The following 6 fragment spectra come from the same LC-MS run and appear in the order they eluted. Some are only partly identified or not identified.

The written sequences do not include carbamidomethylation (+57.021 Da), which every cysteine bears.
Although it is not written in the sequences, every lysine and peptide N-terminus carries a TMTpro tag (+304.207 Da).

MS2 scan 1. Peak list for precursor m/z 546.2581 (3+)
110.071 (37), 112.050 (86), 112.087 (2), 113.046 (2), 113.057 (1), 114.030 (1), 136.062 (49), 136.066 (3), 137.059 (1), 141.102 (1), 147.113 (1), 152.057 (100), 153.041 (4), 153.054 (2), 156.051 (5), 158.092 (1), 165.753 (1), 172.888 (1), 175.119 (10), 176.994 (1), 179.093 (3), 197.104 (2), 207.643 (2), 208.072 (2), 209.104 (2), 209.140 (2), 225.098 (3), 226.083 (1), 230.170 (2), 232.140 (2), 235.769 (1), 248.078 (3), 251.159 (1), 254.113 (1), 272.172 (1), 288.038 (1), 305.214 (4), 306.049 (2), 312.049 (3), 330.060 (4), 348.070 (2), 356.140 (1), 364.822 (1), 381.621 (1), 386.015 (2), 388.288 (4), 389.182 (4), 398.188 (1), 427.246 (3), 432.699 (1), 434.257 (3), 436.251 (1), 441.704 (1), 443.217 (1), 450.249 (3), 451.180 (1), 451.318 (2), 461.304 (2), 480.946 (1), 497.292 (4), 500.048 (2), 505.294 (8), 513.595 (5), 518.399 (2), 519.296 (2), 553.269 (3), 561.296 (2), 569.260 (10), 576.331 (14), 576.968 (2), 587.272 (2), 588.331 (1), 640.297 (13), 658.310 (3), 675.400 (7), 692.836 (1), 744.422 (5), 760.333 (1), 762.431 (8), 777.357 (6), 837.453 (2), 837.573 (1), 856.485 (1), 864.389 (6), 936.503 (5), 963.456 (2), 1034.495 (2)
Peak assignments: y1 +R (175.12), y3 +MH (443.22), b1 +E (434.26), b2 +A (505.29), b3 +A (576.33), b4 +V (675.40), b5 +S (762.43), b6^2+ +H (450.25), y1-17 (158.09), y5-98 (569.26), y6-98 (640.30), y7-98 (777.36), y7-98^2+ (389.18), y8-98 (864.39), y8-98^2+ (432.70), y9-98 (963.46), y10-98 (1034.50), y11-98^2+ (553.27), b5-18 (744.42), p-98^3+ (513.60), immonium H (110.07), immonium R-17 (112.09), whole tag (305.21)
Top hit: EAAVSHAGS[+79.9663]MHR
Reliability: 0.98
Modifications: phosphorylation on S9
Bond coverage: 8 of 11
Residues the ladder does not order: A7-S9, M10-H11

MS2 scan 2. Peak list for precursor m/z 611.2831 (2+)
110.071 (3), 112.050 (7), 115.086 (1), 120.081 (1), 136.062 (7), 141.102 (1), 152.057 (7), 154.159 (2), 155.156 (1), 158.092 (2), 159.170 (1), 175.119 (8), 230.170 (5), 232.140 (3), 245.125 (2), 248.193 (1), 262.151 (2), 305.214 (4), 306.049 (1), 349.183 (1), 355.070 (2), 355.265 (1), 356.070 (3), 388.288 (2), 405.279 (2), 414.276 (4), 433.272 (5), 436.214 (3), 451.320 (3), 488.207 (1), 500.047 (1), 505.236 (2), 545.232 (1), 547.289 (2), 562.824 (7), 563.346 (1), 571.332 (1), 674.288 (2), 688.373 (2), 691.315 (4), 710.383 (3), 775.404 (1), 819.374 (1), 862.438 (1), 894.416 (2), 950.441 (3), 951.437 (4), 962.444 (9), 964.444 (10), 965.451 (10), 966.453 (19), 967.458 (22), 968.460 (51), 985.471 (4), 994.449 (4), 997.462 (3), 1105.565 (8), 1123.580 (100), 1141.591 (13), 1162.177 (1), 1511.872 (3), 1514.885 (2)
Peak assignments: y1 +R (175.12), y2 +S (262.15), y3 +S (349.18), y4 +S (436.21), b1 +Q (433.27), y1-17 (158.09), y2-17 (245.13), y5-98 (505.24), y6-98 (691.32), b3-98 (688.37), b4-98 (775.40), b5-98 (862.44), a1 (405.28), whole tag (305.21)
Top hit: QWS[+79.9663]SSSR
Reliability: 0.90
Modifications: phosphorylation on S3
Bond coverage: 5 of 6
Residues the ladder does not order: W2-S3

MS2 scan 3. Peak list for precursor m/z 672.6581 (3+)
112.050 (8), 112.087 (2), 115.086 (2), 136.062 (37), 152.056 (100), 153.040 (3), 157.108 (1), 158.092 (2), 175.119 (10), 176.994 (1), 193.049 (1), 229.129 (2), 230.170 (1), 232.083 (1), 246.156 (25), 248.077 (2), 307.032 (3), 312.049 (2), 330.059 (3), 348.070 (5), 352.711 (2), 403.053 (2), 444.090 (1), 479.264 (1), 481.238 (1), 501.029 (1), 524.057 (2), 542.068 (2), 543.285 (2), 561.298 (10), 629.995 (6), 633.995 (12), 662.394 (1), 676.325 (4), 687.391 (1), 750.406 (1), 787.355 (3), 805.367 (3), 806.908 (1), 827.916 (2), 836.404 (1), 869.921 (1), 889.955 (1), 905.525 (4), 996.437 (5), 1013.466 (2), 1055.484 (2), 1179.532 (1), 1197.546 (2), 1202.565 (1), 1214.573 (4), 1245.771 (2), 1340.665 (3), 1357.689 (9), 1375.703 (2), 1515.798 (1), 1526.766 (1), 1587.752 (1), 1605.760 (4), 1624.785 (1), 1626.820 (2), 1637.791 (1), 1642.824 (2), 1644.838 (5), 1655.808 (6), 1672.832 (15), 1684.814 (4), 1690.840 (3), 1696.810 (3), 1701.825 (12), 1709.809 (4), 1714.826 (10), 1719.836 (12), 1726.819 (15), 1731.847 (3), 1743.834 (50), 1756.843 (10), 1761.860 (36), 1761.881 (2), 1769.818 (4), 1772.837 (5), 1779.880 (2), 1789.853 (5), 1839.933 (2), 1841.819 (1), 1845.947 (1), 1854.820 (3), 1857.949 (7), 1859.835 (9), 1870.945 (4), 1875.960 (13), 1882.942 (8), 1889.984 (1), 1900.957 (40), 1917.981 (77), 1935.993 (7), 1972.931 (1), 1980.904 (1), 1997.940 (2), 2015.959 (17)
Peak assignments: y1 +R (175.12), y2 +A (246.16), y5 +SVE (561.30), y6 +D (676.33), y7 +E (805.37), y8^2+ +R (481.24), b3^2+ +GWR (352.71), y1-18 (157.11), y1-17 (158.09), y2-17 (229.13), y5-18 (543.29), y7-18 (787.36), y11-98 (1214.57), b3-17 (687.39), b6-98^2+ (479.26), b9-98 (1357.69), b12-98 (1672.83), p (2015.96), immonium R-17 (112.09)
Top hit: GWRPSS[+79.9663]REDSVEAR
Reliability: 0.60
Runners-up: GWRPS[+79.9663]SREDSVEAR - 0.25

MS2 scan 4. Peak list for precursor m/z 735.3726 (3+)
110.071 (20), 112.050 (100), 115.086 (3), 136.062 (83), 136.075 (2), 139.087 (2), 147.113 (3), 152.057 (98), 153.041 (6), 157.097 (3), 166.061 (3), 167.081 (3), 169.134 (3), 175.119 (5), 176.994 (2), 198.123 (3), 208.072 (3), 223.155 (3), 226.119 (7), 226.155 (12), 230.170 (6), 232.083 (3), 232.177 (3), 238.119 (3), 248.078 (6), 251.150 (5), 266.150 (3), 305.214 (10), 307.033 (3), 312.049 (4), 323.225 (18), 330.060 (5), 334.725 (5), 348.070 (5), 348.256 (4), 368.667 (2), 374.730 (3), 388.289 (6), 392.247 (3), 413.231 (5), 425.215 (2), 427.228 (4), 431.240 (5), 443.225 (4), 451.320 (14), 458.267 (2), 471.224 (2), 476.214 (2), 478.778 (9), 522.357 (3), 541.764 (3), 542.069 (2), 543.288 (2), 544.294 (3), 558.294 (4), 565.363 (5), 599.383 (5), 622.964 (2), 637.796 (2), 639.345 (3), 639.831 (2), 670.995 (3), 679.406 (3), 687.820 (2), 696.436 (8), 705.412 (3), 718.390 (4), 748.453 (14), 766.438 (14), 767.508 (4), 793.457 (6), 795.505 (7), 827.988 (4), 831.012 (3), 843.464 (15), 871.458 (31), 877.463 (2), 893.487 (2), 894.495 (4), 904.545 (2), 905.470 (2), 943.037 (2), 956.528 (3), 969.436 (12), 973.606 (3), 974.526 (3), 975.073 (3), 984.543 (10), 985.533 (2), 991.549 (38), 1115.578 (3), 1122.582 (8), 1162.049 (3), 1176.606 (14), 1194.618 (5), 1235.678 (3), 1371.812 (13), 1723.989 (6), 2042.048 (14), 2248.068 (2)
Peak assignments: y1 +K (451.32), y2 +N (565.36), y3 +N (679.41), y4 +S (766.44), y5 +Q (894.50), y6 +P (991.55), y7 +M (1122.58), y8 +L (1235.68), b1 +S (392.25), b6 (969.44), b7^2+ +L (541.76), y5-17 (877.46), y6-17 (974.53), b6-98 (871.46), b6-18^2+ (476.21), b7-98 (984.54), b8-98 (1115.58), b8-98^2+ (558.29), immonium H (110.07), whole tag (305.21)
Top hit: SSSS[+79.9663]VHLMPQSNNK
Reliability: 0.45
Runners-up: SSS[+79.9663]SVHLMPQSNNK - 0.30; SS[+79.9663]SSVHLMPQSNNK - 0.25

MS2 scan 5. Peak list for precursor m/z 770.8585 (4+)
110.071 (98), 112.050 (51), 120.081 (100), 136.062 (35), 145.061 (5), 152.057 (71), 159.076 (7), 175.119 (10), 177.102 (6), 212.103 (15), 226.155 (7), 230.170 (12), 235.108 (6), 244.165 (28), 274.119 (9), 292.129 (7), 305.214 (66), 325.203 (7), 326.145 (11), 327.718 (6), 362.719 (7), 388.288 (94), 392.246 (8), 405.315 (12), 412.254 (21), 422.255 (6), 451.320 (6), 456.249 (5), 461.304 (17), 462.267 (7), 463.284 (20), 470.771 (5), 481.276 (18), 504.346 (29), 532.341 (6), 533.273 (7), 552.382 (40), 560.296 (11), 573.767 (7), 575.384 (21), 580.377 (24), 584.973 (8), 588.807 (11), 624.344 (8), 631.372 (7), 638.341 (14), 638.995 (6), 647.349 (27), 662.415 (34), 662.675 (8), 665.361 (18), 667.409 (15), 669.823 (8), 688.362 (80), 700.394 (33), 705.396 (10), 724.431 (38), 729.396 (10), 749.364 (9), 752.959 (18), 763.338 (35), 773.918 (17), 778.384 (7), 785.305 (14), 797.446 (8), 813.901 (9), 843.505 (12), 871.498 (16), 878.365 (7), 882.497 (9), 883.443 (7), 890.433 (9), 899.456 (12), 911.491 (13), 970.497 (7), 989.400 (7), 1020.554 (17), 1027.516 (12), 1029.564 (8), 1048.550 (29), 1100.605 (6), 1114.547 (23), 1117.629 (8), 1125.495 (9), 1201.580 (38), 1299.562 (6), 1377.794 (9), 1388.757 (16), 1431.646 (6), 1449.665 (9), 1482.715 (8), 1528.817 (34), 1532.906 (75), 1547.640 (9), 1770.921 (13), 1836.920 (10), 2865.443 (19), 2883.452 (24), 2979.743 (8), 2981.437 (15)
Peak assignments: y1 +R (175.12), y4 +SLS (462.27), y6 +PE (688.36), y10 (1125.50), y12 +SS (1299.56), b1 +S (392.25), b2 +A (463.28), b4 +PA (631.37), b8^2+ (573.77), y8-98 (899.46), y9-98 (970.50), y10-98 (1027.52), y11-98 (1114.55), y12-98 (1201.58), y13-98^2+ (669.82), y18-98^2+ (883.44), y19-98 (1836.92), b5-98 (700.39), b6-98 (797.45), b7-98 (911.49), b8-98 (1048.55), b9-98^2+ (560.30), b10-98^2+ (588.81), b11-98^2+ (638.34), b12-98 (1388.76), b13-18^2+ (778.38), b14-98^2+ (773.92), b14-18^2+ (813.90), b16-98 (1770.92), a3 (532.34), immonium H (110.07), whole tag (305.21)
Top hit: SAPAS[+79.9663]PNHAGVLSAHSSGAQT[+79.9663]PESLSR
Reliability: 0.99
Modifications: phosphorylation on S5 and phosphorylation on T21
Bond coverage: 9 of 26
Residues the ladder does not order: P3-A4, S5-H8, A9-H15, G18-T21, P22-E23, S24-S26

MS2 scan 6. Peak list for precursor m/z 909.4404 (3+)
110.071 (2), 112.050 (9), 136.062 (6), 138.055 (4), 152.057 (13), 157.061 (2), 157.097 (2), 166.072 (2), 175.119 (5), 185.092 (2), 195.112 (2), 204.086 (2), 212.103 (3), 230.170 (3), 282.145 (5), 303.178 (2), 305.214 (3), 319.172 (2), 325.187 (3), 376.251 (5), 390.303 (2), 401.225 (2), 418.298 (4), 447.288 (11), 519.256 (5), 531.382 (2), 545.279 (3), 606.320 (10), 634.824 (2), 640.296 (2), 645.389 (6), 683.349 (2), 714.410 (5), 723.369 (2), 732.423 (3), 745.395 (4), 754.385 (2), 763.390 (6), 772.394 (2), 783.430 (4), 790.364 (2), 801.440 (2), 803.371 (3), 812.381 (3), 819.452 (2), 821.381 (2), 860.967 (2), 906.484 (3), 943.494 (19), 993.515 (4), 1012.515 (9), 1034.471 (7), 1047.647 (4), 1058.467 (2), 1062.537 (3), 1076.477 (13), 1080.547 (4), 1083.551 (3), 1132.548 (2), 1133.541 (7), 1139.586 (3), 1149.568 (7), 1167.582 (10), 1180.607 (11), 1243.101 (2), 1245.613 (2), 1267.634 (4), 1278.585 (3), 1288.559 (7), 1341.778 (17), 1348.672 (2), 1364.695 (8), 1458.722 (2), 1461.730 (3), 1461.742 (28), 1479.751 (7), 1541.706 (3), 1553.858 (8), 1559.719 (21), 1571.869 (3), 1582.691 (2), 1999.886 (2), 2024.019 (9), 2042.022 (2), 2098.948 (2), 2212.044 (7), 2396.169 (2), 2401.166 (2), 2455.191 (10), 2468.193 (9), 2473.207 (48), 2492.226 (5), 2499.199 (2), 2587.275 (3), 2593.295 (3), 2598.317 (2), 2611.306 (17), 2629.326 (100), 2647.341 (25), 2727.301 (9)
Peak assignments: y1 +R (175.12), y3 +GA (303.18), y5 +NQ (545.28), y7 +SL (745.40), y9 +PT (943.49), y12 +PAS[+79.9663] (1278.59), y15 +PPS (1559.72), b1 +A (376.25), b2 +A (447.29), b4 +PT (645.39), b5 +S (732.42), b6 +S (819.45), b7 +S (906.48), b8 +S (993.52), b9 +S (1080.55), b10 +S (1167.58), y10-98 (1012.52), y11-98 (1083.55), y12-98 (1180.61), y13-98 (1267.63), y14-98 (1364.70), y15-98 (1461.74), y15-18 (1541.71), b5-18 (714.41), b6-18 (801.44), b9-18 (1062.54), b10-18 (1149.57), a10 (1139.59), internal SPP (282.15), whole tag (305.21)
Top hit: AAPTSSSSSSPPSPAS[+79.9663]PTSLNQGAR
Reliability: 0.99
Modifications: phosphorylation on S16
Bond coverage: 15 of 24
Residues the ladder does not order: P3-T4, P11-S13, P14-S16, P17-T18, S19-L20, N21-Q22, G23-A24

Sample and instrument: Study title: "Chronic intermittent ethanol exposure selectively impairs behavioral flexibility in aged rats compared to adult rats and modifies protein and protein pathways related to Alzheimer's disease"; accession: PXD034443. The sample analysed here came from Rattus norvegicus. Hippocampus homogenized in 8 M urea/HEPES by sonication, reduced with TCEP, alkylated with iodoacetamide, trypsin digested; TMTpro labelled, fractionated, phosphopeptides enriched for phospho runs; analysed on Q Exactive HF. Sample details: material: hippocampus; time: young adult (8 weeks old at start); extract: phosphopeptide enrichment; tmt mix: ethanol gavage and water gavage rats; fraction: 10. The enzyme used for digestion was trypsin. The instrument in this experiment was Q Exactive HF.